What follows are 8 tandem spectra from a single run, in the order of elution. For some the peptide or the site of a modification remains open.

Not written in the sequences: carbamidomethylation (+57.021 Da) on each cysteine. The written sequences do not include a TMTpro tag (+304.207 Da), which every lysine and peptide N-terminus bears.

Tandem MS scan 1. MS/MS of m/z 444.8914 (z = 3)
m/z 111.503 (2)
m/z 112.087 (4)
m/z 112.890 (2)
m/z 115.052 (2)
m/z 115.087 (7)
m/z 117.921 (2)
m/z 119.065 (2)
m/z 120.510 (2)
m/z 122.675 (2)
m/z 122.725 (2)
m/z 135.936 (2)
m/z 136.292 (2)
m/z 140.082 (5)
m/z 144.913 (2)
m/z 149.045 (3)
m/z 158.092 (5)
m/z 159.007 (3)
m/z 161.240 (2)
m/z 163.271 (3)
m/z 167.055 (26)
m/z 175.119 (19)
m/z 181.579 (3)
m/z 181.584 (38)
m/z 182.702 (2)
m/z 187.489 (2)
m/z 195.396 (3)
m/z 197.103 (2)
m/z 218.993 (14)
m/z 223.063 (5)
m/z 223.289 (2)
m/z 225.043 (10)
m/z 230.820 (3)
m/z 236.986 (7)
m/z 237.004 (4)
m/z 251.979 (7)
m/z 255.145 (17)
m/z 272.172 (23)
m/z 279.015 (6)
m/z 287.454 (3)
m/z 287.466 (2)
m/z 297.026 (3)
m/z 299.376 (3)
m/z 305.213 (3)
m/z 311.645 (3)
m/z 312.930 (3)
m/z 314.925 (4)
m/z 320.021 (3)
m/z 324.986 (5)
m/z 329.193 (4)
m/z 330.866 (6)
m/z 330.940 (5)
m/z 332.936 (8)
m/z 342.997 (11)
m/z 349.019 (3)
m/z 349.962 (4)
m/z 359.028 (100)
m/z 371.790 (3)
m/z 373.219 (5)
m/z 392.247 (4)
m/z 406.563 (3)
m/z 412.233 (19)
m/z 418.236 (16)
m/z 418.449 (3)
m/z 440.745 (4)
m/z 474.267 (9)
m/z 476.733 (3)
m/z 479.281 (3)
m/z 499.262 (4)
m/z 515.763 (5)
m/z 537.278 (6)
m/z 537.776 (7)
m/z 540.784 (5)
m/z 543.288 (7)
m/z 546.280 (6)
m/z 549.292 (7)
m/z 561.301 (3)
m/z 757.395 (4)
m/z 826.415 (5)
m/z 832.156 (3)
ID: SS[Phospho]GRSTTPR
ID confidence: about even, 60%
Competing matches: SSGRS[Phospho]TTPR (less likely, 25%); S[Phospho]SGRSTTPR (less likely, 5%)
Too few site-determining ions to place the modification firmly.
From protein: Early transcribed membrane protein 10.2 (PF3D7_1033200, Q8IJ76); Location: 343-351; Precursor neutral mass: 1331.652 Da
Explained peaks, taking the likeliest candidate:
  272.172 y(2)
  175.119 y(1)
  412.233 parent-H3PO4^3
  255.145 y(2)-NH3
  474.267 y(4)
  543.288 y(5)-H2O
  158.092 y(1)-NH3
  373.219 y(3)
  112.087 imm. R-NH3
  757.395 y(7)-NH3
  392.247 b(1)
  561.301 y(5)
  305.213 whole tag

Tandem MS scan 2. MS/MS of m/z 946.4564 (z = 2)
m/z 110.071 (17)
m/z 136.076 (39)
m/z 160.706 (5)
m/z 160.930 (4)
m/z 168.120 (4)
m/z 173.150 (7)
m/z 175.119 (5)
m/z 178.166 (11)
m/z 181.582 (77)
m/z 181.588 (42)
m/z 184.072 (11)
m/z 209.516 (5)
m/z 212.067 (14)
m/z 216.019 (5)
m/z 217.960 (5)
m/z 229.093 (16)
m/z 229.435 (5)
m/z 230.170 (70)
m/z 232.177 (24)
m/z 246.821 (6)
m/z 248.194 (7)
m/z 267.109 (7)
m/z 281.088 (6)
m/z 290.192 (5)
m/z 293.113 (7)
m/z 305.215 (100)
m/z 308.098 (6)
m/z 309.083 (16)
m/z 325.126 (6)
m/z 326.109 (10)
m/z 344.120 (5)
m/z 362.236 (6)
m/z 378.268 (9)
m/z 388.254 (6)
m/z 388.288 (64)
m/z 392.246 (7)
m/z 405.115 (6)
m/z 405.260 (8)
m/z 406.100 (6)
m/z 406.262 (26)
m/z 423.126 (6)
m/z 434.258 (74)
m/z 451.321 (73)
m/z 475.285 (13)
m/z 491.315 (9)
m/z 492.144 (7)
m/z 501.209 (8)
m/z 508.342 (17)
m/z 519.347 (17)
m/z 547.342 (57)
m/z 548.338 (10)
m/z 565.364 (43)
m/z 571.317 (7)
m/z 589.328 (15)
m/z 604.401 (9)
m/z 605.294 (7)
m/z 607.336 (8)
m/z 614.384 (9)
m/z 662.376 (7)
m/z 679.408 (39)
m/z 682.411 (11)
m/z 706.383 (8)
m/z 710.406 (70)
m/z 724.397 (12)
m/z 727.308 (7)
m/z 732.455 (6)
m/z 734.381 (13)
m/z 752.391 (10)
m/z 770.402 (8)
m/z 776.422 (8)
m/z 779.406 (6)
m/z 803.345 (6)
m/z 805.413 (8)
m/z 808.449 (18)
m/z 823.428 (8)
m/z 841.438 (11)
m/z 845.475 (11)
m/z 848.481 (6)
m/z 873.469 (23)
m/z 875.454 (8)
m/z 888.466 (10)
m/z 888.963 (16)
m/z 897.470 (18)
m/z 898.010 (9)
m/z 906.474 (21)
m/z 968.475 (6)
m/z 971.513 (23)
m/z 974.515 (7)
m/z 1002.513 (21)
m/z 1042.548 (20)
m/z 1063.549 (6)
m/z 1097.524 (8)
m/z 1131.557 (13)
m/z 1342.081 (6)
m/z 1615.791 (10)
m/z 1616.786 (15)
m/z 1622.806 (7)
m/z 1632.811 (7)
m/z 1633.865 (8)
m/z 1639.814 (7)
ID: TS[Phospho]NYAYENNK
ID confidence: almost certain, 98%
Formula: C67[13C]14H125N16[15N]4O29P; Theoretical neutral mass: 1890.9010 Da; Intensity explained: 29%; Bond coverage: 7 of 9; From protein: J domain-containing protein (PF3D7_1142100, Q8IHU4); Location: 2604-2613; Precursor neutral mass: 1890.898 Da; Order not fixed by the main ion series: S2-Y4
Explained peaks:
  305.215 whole tag
  451.321 y(1)
  565.364 y(2)
  679.408 y(3)
  136.076 imm. Y
  406.262 b(1)
  971.513 y(5)
  1042.548 y(6)
  897.470 parent-H3PO4^2
  808.449 y(4)
  589.328 b(3)-H3PO4
  475.285 b(2)-H3PO4
  548.338 y(2)-NH3
  752.391 b(4)-H3PO4
  378.268 a(1)
  823.428 b(5)-H3PO4
  662.376 y(3)-NH3

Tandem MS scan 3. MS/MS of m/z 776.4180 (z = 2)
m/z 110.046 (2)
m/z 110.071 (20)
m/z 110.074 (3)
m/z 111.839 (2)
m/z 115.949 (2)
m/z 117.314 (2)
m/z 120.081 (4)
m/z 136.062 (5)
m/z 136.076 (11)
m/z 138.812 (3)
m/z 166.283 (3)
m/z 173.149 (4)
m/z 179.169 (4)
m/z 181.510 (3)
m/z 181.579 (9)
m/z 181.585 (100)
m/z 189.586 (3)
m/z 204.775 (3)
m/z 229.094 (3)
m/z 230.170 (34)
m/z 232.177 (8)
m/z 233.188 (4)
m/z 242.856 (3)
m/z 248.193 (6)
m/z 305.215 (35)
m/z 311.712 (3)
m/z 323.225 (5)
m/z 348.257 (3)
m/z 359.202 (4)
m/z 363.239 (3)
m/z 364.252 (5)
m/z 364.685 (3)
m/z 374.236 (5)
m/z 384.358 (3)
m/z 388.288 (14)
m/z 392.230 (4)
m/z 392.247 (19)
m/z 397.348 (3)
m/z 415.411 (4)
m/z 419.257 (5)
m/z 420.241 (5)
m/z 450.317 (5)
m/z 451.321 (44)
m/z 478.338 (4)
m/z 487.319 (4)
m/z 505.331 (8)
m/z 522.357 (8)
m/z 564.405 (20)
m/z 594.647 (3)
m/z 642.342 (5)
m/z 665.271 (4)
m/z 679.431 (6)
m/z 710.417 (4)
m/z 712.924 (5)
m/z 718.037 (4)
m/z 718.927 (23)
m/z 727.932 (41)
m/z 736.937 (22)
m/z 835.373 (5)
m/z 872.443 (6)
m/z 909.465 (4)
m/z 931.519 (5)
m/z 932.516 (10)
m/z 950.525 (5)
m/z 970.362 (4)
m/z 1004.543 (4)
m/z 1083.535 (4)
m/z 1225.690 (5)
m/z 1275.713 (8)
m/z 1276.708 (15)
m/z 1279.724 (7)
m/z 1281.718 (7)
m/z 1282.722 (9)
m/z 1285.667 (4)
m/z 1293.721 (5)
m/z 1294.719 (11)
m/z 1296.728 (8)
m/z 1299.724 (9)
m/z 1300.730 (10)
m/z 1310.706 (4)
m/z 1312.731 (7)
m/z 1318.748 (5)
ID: SIS[Phospho]SNDIK
ID confidence: about even, 55%
Competing matches: SISS[Phospho]NDIK (less likely, 35%)
Too few site-determining ions to place the modification firmly.
Precursor neutral mass: 1550.821 Da
Explained peaks, taking the likeliest candidate:
  451.321 y(1)
  305.215 whole tag
  564.405 y(2)
  392.247 b(1)
  505.331 b(2)
  679.431 y(3)
  364.252 a(1)
  487.319 b(2)-H2O

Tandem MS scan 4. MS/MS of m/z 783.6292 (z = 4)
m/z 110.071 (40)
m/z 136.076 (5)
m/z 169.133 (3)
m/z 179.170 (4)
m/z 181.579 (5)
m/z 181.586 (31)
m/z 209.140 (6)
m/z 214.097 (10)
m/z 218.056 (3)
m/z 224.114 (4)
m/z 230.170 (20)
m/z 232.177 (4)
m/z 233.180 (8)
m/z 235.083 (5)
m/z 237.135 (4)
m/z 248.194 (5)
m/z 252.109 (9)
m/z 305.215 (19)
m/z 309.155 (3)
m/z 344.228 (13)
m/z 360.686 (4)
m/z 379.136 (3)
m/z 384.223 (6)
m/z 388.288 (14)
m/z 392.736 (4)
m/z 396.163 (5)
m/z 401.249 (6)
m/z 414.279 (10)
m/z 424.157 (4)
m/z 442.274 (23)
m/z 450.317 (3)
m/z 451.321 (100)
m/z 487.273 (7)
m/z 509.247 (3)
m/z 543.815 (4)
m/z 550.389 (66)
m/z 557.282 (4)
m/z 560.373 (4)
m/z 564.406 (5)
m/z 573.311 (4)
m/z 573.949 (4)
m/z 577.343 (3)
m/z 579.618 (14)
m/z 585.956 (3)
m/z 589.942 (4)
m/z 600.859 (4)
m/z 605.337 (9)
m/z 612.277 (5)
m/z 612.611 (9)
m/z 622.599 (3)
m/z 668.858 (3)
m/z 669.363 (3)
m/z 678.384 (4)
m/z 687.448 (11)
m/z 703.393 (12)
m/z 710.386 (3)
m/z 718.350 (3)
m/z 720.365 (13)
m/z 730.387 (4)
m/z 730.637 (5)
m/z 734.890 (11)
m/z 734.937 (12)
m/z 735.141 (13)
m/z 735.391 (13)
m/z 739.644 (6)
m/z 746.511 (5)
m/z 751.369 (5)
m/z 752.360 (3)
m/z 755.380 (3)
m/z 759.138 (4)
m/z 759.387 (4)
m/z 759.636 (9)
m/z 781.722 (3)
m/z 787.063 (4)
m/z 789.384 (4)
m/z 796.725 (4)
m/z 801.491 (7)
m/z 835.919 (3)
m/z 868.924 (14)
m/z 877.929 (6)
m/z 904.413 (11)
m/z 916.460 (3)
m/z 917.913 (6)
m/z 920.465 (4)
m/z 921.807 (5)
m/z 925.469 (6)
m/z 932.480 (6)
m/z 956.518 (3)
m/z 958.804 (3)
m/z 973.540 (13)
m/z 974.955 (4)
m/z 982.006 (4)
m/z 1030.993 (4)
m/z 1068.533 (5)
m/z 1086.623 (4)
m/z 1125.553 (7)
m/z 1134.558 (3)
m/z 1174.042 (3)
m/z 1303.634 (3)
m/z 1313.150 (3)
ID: HYDS[Phospho]DKS[Phospho]SEDIIGDNHVK
ID confidence: highly likely, 85%
Competing matches: HYDS[Phospho]DKSS[Phospho]EDIIGDNHVK (less likely, 15%)
Too few site-determining ions to place the modification firmly.
Formula: C110[13C]21H208N28[15N]6O49P2; Theoretical neutral mass: 3130.4831 Da; Intensity explained: 54%; Bond coverage: 9 of 17; From protein: Uncharacterized protein (PF3D7_0609700, C6KSU4); Location: 1002-1019; Precursor neutral mass: 3130.488 Da; Order not fixed by the main ion series: S4-I11, G13-D14
Explained peaks, taking the likeliest candidate:
  451.321 y(1)
  550.389 y(2)
  110.071 imm. H
  442.274 b(1)
  305.215 whole tag
  344.228 y(3)^2
  720.365 b(3)
  973.540 y(6)
  687.448 y(3)
  904.413 b(5)-H3PO4
  414.279 a(1)
  252.109 internal NH
  759.636 parent-H3PO4^4 iso2
  605.337 b(2)
  487.273 y(6)^2
  801.491 y(4)
  917.913 b(10)-H3PO4^2
  209.140 internal HV-CO
  401.249 y(4)^2
  136.076 imm. Y
  237.135 internal HV
  543.815 y(7)^2
  224.114 internal NH-CO
  424.157 internal GDNH
  360.686 b(3)^2
  759.138 parent-H3PO4^4
  759.387 parent-H3PO4^4 iso1
  392.736 y(4)-NH3^2
  789.384 b(4)-H3PO4
  1086.623 y(7)
  1030.993 b(12)-H3PO4^2
  752.360 b(7)-H3PO4^2
  577.343 a(2)
  956.518 y(6)-NH3
  669.363 b(6)-H3PO4^2 iso1
  1174.042 b(15)-H3PO4^2
  668.858 b(6)-H3PO4^2

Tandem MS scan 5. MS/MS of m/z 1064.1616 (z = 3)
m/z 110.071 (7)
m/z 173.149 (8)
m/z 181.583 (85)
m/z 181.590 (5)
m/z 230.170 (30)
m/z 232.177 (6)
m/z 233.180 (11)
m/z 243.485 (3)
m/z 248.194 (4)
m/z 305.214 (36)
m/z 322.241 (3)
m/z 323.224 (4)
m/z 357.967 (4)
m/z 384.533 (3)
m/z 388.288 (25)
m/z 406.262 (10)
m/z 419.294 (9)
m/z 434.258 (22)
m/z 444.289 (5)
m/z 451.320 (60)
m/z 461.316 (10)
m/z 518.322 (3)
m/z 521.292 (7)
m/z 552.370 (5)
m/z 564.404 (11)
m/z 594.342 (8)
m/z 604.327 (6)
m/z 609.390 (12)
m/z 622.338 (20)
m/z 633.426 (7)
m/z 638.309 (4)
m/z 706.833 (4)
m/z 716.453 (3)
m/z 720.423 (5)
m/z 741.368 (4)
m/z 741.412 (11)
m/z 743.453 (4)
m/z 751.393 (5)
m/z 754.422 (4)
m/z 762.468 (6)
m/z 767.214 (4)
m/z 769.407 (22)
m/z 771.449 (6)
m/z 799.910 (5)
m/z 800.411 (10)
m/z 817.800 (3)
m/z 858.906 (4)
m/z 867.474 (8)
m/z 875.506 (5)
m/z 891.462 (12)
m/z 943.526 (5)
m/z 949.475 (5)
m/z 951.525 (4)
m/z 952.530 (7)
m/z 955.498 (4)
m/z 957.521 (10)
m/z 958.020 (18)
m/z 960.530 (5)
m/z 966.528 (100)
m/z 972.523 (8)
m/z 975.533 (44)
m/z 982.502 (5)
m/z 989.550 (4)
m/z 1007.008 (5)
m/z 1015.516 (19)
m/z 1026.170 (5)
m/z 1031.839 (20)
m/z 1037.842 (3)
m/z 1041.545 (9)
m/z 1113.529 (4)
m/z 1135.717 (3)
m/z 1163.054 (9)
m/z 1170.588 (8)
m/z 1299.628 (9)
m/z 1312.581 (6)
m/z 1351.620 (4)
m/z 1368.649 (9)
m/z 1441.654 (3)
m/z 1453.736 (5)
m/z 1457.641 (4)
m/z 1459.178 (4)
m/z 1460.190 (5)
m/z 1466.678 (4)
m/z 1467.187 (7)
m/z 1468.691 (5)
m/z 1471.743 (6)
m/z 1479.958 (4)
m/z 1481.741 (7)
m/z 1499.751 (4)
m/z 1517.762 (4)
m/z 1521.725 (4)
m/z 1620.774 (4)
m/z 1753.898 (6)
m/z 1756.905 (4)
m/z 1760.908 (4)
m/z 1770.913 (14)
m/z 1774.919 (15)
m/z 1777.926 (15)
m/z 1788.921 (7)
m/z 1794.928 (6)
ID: ESTFPS[Phospho]EDDVTFRQNADEEGTK
ID confidence: about even, 45%
Competing matches: ESTFPSEDDVT[Phospho]FRQNADEEGTK (about even, 45%)
Too few site-determining ions to place the modification firmly.
From protein: EF-hand calcium-binding domain-containing protein, putative (PF3D7_1025000, Q8IJF4); Location: 247-268; Precursor neutral mass: 3189.463 Da
Explained peaks, taking the likeliest candidate:
  451.320 y(1)
  305.214 whole tag
  434.258 b(1)
  769.407 b(4)
  622.338 b(3)
  891.462 y(13)-NH3^2
  609.390 y(3)
  741.412 a(4)
  800.411 y(11)^2 iso1
  406.262 a(1)
  867.474 y(5)
  594.342 a(3)
  521.292 b(2)
  604.327 b(3)-H2O
  799.910 y(11)^2
  552.370 y(2)
  982.502 y(6)
  751.393 b(4)-H2O
  720.423 y(4)-H2O
  1113.529 b(17)-H3PO4^2

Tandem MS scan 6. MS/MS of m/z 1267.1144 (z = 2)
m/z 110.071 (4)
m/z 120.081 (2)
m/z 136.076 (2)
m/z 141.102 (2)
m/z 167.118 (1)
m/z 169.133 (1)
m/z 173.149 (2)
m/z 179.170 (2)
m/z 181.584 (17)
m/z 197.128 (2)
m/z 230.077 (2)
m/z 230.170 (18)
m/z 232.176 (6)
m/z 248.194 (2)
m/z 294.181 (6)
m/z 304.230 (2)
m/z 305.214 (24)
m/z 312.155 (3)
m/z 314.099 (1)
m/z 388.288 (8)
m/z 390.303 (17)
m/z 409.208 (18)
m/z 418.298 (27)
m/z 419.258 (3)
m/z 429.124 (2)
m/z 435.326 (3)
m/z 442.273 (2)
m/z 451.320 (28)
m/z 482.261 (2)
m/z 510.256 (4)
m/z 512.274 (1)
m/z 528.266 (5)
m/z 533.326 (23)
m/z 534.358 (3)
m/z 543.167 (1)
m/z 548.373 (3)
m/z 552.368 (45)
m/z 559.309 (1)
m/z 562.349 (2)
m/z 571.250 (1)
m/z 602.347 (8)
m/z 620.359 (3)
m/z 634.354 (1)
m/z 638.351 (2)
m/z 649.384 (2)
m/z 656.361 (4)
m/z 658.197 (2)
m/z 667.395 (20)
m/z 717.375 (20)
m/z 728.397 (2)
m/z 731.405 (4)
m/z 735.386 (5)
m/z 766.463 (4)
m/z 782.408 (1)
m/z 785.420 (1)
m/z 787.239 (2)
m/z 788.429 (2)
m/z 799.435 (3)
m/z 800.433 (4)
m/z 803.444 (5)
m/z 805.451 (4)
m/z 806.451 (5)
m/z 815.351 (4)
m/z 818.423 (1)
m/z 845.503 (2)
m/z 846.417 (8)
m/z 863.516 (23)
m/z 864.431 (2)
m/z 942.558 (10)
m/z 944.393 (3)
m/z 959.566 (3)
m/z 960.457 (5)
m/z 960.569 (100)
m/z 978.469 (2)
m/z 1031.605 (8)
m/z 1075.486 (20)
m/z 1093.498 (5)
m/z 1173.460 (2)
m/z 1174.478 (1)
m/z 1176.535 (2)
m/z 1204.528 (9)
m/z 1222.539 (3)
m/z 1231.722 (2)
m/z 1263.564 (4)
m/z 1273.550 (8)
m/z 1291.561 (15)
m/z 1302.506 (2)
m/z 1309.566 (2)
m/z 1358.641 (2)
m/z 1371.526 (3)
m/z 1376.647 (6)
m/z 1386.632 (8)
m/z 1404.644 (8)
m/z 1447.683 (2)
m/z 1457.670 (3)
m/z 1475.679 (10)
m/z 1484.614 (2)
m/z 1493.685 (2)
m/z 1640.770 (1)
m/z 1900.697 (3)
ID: IDS[Phospho]DENDESLAPPVDTK
ID confidence: almost certain, 99%
Formula: C92[13C]14H172N21[15N]4O43P; Theoretical neutral mass: 2532.2130 Da; Intensity explained: 70%; Bond coverage: 13 of 16; From protein: Uncharacterized protein (PF3D7_0416200, Q8I1S5); Location: 180-196; Precursor neutral mass: 2532.214 Da; Order not fixed by the main ion series: S3-D4, N6-D7, S9-L10
Explained peaks:
  960.569 y(6)
  552.368 y(2)
  451.320 y(1)
  418.298 b(1)
  305.214 whole tag
  533.326 b(2)
  863.516 y(5)
  717.375 b(4)-H3PO4
  1075.486 b(7)-H3PO4
  667.395 y(3)
  409.208 internal PPVD
  390.303 a(1)
  1291.561 b(9)-H3PO4
  1475.679 b(11)-H3PO4
  942.558 y(6)-H2O
  1204.528 b(8)-H3PO4
  1404.644 b(10)-H3PO4
  602.347 b(3)-H3PO4
  1031.605 y(7)
  846.417 b(5)-H3PO4
  294.181 internal PPV
  960.457 b(6)-H3PO4
  510.256 internal PPVDT
  815.351 b(4)
  766.463 y(4)
  312.155 internal PVD
  1371.526 b(9)-H2O
  944.393 b(5)
  534.358 y(2)-H2O
  649.384 y(3)-H2O
  1173.460 b(7)
  230.077 internal ND
  1231.722 y(9)
  845.503 y(5)-H2O
  1484.614 b(10)-H2O
  1302.506 b(8)
  197.128 internal PV
  169.133 internal PV-CO

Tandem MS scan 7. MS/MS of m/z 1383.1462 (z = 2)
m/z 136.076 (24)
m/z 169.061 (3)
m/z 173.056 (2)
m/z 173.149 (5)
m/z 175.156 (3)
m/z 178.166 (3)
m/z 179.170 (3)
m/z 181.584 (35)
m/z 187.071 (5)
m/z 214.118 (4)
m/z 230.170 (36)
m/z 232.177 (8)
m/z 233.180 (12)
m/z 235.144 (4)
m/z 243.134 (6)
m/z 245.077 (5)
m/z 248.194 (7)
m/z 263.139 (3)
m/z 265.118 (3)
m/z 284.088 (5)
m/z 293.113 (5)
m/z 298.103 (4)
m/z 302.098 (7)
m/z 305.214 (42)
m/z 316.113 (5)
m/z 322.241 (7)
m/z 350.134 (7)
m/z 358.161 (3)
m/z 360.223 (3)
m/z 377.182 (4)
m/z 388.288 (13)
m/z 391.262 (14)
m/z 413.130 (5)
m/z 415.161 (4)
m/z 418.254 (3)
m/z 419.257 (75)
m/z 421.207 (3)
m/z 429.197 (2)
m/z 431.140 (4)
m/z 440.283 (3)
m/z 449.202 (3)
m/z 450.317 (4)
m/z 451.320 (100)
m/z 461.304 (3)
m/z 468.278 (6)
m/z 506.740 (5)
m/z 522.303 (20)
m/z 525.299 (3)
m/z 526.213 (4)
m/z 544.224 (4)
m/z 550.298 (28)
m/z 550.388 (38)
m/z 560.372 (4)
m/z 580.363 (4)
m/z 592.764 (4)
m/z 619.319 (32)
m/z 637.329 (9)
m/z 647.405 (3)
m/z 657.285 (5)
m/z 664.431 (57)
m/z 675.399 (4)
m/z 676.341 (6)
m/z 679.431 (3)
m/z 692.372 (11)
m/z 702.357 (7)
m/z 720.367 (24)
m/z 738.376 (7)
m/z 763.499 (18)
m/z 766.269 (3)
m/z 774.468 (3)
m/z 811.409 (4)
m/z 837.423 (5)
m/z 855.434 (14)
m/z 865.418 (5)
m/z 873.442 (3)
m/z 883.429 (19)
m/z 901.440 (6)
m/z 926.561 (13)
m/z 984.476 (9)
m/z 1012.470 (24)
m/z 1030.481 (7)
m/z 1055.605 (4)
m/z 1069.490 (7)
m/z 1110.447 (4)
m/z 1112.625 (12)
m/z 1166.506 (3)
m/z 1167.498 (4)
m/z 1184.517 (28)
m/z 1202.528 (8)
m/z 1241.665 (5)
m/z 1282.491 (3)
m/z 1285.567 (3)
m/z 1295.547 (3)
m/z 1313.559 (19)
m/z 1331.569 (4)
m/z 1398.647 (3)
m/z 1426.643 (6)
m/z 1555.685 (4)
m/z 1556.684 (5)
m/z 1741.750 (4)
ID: NMST[Phospho]YEGDELEGEYVNVK
ID confidence: highly likely, 90%
Competing matches: NMS[Phospho]TYEGDELEGEYVNVK (less likely, 10%)
Too few site-determining ions to place the modification firmly.
Formula: C104[13C]14H184N23[15N]4O44PS; Theoretical neutral mass: 2764.2800 Da; Intensity explained: 69%; Bond coverage: 13 of 17; From protein: Uncharacterized protein (PF3D7_0703200, Q8IC38); Location: 113-130; Precursor neutral mass: 2764.278 Da; Order not fixed by the main ion series: T4-E6, G7-D8, E9-L10
Explained peaks, taking the likeliest candidate:
  451.320 y(1)
  419.257 b(1)
  664.431 y(3)
  305.214 whole tag
  550.388 y(2)
  619.319 b(3)-H2O
  550.298 b(2)
  1184.517 b(8)-H3PO4
  720.367 b(4)-H3PO4
  136.076 imm. Y
  1012.470 b(6)-H3PO4
  522.303 a(2)
  1313.559 b(9)-H3PO4
  883.429 b(5)-H3PO4
  763.499 y(4)
  391.262 a(1)
  926.561 y(5)
  1112.625 y(7)
  637.329 b(3)
  1069.490 b(7)-H3PO4
  302.098 internal EGD
  350.134 internal YEG
  1426.643 b(10)-H3PO4
  243.134 internal EL
  316.113 internal EGE
  293.113 internal YE
  284.088 internal EGD-H2O
  1556.684 b(11)-H3PO4 iso1
  187.071 internal EG
  1241.665 y(8)
  245.077 internal DE
  1555.685 b(11)-H3PO4
  235.144 internal YV-CO
  298.103 internal EGE-H2O
  1741.750 b(13)-H3PO4
  1110.447 b(6)
  377.182 internal YVN
  431.140 internal EGDE
  1055.605 y(6)
  214.118 internal VN
  358.161 internal DEL
  263.139 internal YV
  647.405 y(3)-NH3
  265.118 internal YE-CO
  169.061 internal EG-H2O
  1282.491 b(8)
  449.202 internal GEYV
  429.197 internal ELEG
  173.056 internal GD

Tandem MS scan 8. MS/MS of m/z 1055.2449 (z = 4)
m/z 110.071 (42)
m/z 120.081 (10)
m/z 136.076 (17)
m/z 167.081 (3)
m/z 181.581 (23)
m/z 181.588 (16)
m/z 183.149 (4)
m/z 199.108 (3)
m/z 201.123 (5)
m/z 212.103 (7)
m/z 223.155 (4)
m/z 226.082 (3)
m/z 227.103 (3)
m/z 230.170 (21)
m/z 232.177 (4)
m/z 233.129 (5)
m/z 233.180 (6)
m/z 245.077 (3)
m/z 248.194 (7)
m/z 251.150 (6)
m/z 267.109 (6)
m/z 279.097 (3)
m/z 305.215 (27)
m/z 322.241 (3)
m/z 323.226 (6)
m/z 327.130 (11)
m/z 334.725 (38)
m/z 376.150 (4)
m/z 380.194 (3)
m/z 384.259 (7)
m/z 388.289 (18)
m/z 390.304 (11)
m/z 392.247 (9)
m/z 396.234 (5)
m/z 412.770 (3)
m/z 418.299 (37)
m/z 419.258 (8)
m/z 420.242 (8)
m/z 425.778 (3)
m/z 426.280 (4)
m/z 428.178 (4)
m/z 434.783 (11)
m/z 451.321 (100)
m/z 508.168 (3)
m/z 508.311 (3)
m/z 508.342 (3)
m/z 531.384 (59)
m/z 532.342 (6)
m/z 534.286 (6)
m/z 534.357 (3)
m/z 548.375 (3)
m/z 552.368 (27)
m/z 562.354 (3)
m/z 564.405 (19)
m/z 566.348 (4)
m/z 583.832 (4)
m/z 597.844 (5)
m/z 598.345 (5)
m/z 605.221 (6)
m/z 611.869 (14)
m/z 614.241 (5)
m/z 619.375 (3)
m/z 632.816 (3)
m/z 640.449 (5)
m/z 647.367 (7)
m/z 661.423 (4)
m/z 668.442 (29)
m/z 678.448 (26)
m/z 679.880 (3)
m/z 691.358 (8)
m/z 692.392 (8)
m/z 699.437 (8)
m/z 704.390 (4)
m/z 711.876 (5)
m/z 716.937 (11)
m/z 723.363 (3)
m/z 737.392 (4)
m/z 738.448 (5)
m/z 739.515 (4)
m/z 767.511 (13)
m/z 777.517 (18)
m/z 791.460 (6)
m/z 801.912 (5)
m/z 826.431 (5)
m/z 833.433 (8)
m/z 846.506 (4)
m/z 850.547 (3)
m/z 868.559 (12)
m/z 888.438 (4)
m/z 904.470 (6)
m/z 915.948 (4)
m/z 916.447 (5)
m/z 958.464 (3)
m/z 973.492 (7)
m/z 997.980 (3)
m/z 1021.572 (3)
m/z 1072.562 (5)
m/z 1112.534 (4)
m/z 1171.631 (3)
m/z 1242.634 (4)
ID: IIHVTPNDYDEGDGYVEHIYS[Phospho]DGSNS[Phospho]VVNIK
ID confidence: less likely, 15%
Competing matches: IIHVTPNDYDEGDGYVEHIYSDGS[Phospho]NS[Phospho]VVNIK (less likely, 10%); IIHVTPNDYDEGDGYVEHIYS[Phospho]DGS[Phospho]NSVVNIK (less likely, 10%); IIHVTPNDYDEGDGYVEHIY[Phospho]SDGSNS[Phospho]VVNIK (less likely, 5%)
Too few site-determining ions to place the modification firmly.
Precursor neutral mass: 4216.950 Da
Explained peaks, taking the likeliest candidate:
  451.321 y(1)
  531.384 b(2)
  110.071 imm. H
  334.725 b(3)^2
  418.299 b(1)
  668.442 b(3)
  305.215 whole tag
  678.448 y(3)
  564.405 y(2)
  777.517 y(4)
  136.076 imm. Y
  767.511 b(4)
  868.559 b(5)
  390.304 a(1)
  327.130 internal PND
  434.783 b(5)^2
  212.103 internal PN
  384.259 b(4)^2
  605.221 internal PNDYD
  251.150 internal IH
  267.109 internal EH
  598.345 b(8)^2 iso1
  201.123 internal VT
  597.844 b(8)^2
  916.447 b(14)^2 iso1
  640.449 a(3)
  739.515 a(4)
  223.155 internal IH-CO
  428.178 internal TPND
  915.948 b(14)^2
  661.423 y(3)-NH3
  425.778 b(5)-H2O^2
  508.168 internal NDYD
  199.108 internal TP
  279.097 internal DY
  850.547 b(5)-H2O
  245.077 internal DE
  380.194 internal EHI

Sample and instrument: The biological source of the sample is Plasmodium falciparum 3D7. Saponin-lysed schizonts, urea extraction, LysC/trypsin digestion, TMTpro 18-plex labelling, SMOAC (TiO2 and Fe-NTA) phosphopeptide enrichment, high-pH reversed-phase fractionation; nanoLC on 50 cm EASY-Spray column, Orbitrap DDA with HCD MS2 and SPS MS3. Sample details: strain: 3D7; material: schizonts; treatment: compound 2 for 2 h then washout for 15 min; extract: phosphopeptides (SMOAC TiO2 and Fe-NTA), high pH reversed-phase fraction; tmt mix: PKG-GFP control, pkg T695A and pkg T695E lines (rapamycin treated), 3 biological x 2 technical replicates; fraction: 4. Enzyme used for proteolysis: trypsin. MS/MS on Orbitrap Eclipse, fragmentation by HCD.